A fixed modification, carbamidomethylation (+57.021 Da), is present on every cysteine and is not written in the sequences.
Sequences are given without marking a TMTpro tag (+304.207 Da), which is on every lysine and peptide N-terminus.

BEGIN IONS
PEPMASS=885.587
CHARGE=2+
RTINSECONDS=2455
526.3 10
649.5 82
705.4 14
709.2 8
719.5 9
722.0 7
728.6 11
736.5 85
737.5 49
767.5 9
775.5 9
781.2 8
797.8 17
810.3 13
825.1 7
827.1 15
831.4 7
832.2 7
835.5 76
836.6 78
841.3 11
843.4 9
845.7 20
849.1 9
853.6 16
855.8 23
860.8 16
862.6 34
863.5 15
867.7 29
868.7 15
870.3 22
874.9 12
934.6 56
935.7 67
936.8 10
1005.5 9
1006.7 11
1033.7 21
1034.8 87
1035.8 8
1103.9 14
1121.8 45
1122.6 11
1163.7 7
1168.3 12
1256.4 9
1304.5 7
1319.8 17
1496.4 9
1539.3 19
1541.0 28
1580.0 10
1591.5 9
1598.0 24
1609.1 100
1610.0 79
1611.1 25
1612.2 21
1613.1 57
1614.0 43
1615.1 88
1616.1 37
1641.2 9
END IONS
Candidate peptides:
#1 KVVVSPTK (0.99)
Elemental formula: C63[13C]21H147N13[15N]6O20
Monoisotopic mass: 1769.1596 Da
Bond coverage: 6 of 7
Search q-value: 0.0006
Neutral mass: 1769.159 Da
Marked peaks:
- b4+, 1034.8
- y4+, 736.5
- y3+, 649.5
- b2+, 836.6
- y5+, 835.5
- b3+, 935.7
- y6+, 934.6
- b5+, 1121.8
- y7+, 1033.7
- b7+, 1319.8
- b5-H2O+, 1103.9
- a4+, 1006.7
- b3+ isotope, 936.8
- b4+ isotope, 1035.8

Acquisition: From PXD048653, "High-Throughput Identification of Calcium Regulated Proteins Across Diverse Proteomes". Material from Homo sapiens was analysed. Proteome integral solubility alteration (PISA) thermal stability assays were used to find proteins whose thermostability changes with calcium, across human cell lysate, yeast lysate and mouse mitochondria. In these runs, HEK293T lysates treated with EGTA, calcium, magnesium or calcium plus magnesium were heated over a 42-62 °C gradient, and the soluble fractions were TMTpro-multiplexed and fractionated. The sample: strain: HEK293T; material: cell lysate, soluble fraction after heating; treatment: thermal gradient 42-62 °C (PISA); fraction: 3. Proteins were proteolysed with trypsin. Fragmentation: CID; instrument: Orbitrap Eclipse. Low-resolution MS/MS; allow 0.5 m/z on fragment masses.